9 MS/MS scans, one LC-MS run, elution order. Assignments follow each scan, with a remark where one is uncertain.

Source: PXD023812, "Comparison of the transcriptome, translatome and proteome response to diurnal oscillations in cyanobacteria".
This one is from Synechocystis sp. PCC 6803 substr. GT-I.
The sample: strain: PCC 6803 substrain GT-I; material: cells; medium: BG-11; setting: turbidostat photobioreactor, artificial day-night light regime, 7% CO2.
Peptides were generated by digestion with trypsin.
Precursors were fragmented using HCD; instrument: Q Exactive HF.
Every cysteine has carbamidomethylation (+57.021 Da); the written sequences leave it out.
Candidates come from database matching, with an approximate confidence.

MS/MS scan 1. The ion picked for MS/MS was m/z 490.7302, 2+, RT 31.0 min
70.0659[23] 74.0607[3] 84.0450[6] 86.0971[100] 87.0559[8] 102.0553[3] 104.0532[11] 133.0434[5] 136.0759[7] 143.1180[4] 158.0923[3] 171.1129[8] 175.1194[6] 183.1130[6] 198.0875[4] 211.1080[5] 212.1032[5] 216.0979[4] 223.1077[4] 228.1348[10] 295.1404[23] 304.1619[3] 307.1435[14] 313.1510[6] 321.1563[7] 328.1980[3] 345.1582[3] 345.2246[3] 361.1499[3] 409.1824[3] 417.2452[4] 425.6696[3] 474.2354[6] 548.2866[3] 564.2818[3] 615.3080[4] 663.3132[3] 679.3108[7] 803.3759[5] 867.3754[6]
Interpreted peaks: 86.0971 = Imm-L/I; 104.0532 = Imm-M; 171.1129 = b_2; 679.3108 = y_5; 84.0450 = Imm-E-H2O; 175.1194 = y_1; 867.3754 = y_7; 803.3759 = y_7-CH4SO; 615.3080 = y_5-CH4SO; 143.1180 = a_2; 417.2452 = y_3; 564.2818 = y_4; 102.0553 = Imm-E; 304.1619 = y_2; 158.0923 = y_1-NH3
Hits:
1) LGMN[Deamidated]M[Oxidation]IER | 60%
2) LGM[Oxidation]N[Deamidated]MIER | 35%
The peaks do not settle the modification site.

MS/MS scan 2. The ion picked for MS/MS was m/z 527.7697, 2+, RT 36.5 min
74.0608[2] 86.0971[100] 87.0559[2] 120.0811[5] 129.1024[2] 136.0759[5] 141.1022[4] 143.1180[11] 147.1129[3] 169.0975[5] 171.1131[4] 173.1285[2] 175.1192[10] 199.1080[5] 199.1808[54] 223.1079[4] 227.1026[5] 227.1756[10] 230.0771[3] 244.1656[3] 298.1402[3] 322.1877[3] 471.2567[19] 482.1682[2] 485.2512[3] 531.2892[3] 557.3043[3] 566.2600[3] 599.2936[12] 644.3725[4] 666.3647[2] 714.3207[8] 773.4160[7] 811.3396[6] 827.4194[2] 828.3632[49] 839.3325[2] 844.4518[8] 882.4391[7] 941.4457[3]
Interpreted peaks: 86.0971 = Imm-L/I; 199.1808 = a_2; 828.3632 = y_6; 599.2936 = y_4; 175.1192 = y_1; 227.1756 = b_2; 714.3207 = y_5; 811.3396 = y_6-NH3; 136.0759 = Imm-Y; 120.0811 = Imm-F; 941.4457 = y_7; 322.1877 = y_2; 230.0771 = int. NN[Deamidated]; 485.2512 = y_3; 87.0559 = Imm-N
Hits:
1) LINN[Deamidated]NYFR | 98%
Formula: C48H71N13O14; Monoisotopic mass: 1053.5243 Da; Bond coverage: 7 of 7

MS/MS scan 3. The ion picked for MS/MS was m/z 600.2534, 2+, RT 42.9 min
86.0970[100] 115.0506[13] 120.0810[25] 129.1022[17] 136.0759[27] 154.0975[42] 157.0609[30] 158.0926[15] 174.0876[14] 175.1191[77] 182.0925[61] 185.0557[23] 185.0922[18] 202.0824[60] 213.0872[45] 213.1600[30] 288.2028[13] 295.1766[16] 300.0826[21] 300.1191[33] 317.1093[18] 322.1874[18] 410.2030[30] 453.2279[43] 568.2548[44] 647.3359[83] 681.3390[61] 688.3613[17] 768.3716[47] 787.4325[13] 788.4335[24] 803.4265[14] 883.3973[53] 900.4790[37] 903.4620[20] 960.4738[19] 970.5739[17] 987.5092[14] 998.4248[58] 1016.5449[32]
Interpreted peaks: no assignments
Hits: unknown

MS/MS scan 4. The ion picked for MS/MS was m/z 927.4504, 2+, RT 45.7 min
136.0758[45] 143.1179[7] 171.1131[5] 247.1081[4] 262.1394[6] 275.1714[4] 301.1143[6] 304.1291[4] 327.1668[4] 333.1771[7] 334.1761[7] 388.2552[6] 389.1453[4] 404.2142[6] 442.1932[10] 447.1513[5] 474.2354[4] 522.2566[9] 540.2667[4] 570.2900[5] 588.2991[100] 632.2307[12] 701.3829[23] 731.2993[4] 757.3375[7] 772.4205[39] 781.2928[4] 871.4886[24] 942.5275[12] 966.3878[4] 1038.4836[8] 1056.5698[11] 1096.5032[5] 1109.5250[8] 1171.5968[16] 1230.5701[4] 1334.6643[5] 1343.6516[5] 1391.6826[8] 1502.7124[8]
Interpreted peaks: 588.2991 = y_6; 136.0758 = Imm-Y; 772.4205 = y_8; 871.4886 = y_9; 701.3829 = y_7; 1171.5968 = y_12; 942.5275 = y_10; 1056.5698 = y_11; 442.1932 = int. PSAAD; 1502.7124 = y_15-H2O; 1391.6826 = y_14; 333.1771 = y_3; 143.1179 = a_2; 334.1761 = b_3; 404.2142 = y_4; 262.1394 = y_2; 301.1143 = int. DNA; 171.1131 = b_2; 570.2900 = y_6-H2O; 1334.6643 = y_13; 966.3878 = b_9-NH3; 327.1668 = int. PSAA
Hits:
1) GLYT[Formyl]GYDNAVALPSAADK | 90%
Formula: C82H124N20O29; Monoisotopic mass: 1852.8843 Da; Bond coverage: 14 of 17

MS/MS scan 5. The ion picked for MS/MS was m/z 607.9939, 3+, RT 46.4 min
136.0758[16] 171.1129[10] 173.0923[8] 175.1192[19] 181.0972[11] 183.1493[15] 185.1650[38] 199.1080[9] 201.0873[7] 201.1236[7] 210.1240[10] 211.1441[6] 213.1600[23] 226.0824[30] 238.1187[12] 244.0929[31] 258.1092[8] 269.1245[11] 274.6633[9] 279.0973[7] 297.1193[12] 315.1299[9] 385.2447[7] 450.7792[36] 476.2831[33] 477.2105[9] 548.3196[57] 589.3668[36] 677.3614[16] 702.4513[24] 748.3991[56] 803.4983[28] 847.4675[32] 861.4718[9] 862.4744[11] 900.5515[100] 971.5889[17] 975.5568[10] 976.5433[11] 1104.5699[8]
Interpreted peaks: 548.3196 = y_4; 748.3991 = y_6; 185.1650 = a_2; 847.4675 = y_7; 213.1600 = b_2; 175.1192 = y_1; 677.3614 = y_5; 136.0758 = Imm-Y; 274.6633 = y_4++; 1104.5699 = y_9; 385.2447 = b_4
Hits:
1) VLTAIAM[Oxidation]QEVAEPYIR selected as M+2 | 99%
Formula: C81H134N20O25S; Monoisotopic mass: 1818.9550 Da; Bond coverage: 8 of 15

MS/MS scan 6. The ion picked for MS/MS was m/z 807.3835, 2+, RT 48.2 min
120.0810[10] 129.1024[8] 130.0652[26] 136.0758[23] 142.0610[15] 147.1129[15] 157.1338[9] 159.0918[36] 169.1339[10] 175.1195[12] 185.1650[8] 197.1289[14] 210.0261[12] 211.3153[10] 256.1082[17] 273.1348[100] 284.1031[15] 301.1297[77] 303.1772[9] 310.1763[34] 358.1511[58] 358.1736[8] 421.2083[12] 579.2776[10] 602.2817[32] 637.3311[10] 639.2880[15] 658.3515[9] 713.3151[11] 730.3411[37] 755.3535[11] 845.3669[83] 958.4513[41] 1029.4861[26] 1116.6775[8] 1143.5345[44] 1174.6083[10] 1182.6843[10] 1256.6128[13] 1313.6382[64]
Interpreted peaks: 273.1348 = a_2; 845.3669 = y_6; 301.1297 = b_2; 1313.6382 = y_11; 358.1511 = b_3; 1143.5345 = y_9; 958.4513 = y_7; 730.3411 = y_5; 159.0918 = Imm-W; 310.1763 = y_2; 602.2817 = y_4; 1029.4861 = y_8; 136.0758 = Imm-Y; 284.1031 = b_2-NH3; 147.1129 = y_1; 639.2880 = b_6-NH3; 1256.6128 = y_10; 421.2083 = y_3-H2O; 713.3151 = y_5-NH3; 129.1024 = y_1-H2O
Hits:
1) NWGLNALN[Deamidated]QYEYK | 98%
Formula: C74H104N18O23; Monoisotopic mass: 1612.7522 Da; Bond coverage: 10 of 12

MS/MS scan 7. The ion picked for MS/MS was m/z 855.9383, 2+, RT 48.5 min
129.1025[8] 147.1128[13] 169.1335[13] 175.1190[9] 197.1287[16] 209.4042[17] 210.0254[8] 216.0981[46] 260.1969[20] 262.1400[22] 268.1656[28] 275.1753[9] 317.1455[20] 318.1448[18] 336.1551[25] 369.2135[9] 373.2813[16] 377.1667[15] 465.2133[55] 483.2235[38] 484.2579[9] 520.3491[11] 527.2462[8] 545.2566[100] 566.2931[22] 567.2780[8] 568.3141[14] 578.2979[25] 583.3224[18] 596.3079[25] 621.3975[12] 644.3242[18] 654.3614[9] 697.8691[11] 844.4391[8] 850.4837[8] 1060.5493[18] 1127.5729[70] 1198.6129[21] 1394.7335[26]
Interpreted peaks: 545.2566 = y_5; 1127.5729 = y_10; 216.0981 = b_2; 268.1656 = int. PVA; 1394.7335 = y_13; 262.1400 = y_2; 566.2931 = b_6-H2O; 1198.6129 = y_11; 317.1455 = b_3; 583.3224 = int. PWTVV; 644.3242 = y_6; 197.1287 = int. PV; 377.1667 = y_3; 169.1335 = int. PV-CO; 147.1128 = y_1; 697.8691 = y_13++; 369.2135 = int. TPVA; 484.2579 = int. PWTV; 844.4391 = y_8; 567.2780 = b_6-NH3; 527.2462 = y_5-H2O; 129.1025 = y_1-H2O
Hits:
1) TNTPVAPWTVVPAN[Deamidated]DK | 99%
Formula: C77H119N19O25; Monoisotopic mass: 1709.8625 Da; Bond coverage: 10 of 15

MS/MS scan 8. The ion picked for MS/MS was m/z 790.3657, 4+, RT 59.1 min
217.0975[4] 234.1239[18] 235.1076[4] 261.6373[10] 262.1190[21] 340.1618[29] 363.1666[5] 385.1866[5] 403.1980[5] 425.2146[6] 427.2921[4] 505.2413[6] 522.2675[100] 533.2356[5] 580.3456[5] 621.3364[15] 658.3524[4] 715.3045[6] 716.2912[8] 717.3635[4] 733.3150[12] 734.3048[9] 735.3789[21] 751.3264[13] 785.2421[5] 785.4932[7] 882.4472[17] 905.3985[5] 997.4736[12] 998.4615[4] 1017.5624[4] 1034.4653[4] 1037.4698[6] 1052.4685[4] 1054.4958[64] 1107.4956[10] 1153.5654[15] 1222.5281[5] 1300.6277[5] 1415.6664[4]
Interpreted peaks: 522.2675 = y_4; 1054.4958 = y_9; 262.1190 = b_2; 735.3789 = y_6; 234.1239 = a_2; 882.4472 = y_7; 1153.5654 = y_10; 621.3364 = y_5; 751.3264 = b_7; 733.3150 = b_7-H2O; 997.4736 = y_8; 261.6373 = y_4++; 734.3048 = b_7-NH3; 505.2413 = y_4-NH3; 1037.4698 = y_9-NH3; 425.2146 = y_3; 905.3985 = b_9; 1300.6277 = y_11; 363.1666 = b_3; 403.1980 = int. PGFT; 1222.5281 = b_12-H2O; 717.3635 = y_6-H2O; 1052.4685 = b_10; 1415.6664 = y_12; 1034.4653 = b_10-H2O
Hits:
1) NFTGTTEPGFTSINSSTDFVGDFNVPSYR selected as M+1 | 99%
Formula: C140H201N35O49; Monoisotopic mass: 3156.4312 Da; Bond coverage: 15 of 28

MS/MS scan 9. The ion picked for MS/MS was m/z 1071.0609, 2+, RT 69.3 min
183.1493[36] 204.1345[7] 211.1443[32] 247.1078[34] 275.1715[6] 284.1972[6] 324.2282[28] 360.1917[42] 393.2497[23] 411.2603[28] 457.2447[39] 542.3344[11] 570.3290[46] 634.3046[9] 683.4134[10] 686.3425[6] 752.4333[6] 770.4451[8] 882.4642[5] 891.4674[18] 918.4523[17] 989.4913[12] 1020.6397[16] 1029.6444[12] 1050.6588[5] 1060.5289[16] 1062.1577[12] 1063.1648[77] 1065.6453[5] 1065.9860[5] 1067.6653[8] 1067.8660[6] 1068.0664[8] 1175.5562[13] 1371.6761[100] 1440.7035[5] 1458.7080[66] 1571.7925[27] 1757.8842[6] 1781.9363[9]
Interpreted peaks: 1371.6761 = y_14; 1458.7080 = y_15; 570.3290 = b_5; 360.1917 = b_3; 457.2447 = b_4; 183.1493 = int. LP-CO; 247.1078 = b_2; 211.1443 = int. LP; 411.2603 = int. PILS; 324.2282 = int. LPI; 1571.7925 = y_16; 891.4674 = y_18++; 918.4523 = y_9; 1060.5289 = y_11; 1175.5562 = y_12; 989.4913 = y_10; 542.3344 = a_5; 683.4134 = b_6; 634.3046 = y_6; 1781.9363 = y_18; 770.4451 = b_7; 204.1345 = y_2; 686.3425 = y_14++; 275.1715 = y_3; 752.4333 = b_7-H2O; 882.4642 = y_18-H2O++; 1440.7035 = y_15-H2O
Hits:
1) [Delta:H(2)C(2)]-YGLPILSPVDAAGNLTEEAGK | 90%
Monoisotopic mass: 2140.1052 Da; Bond coverage: 13 of 20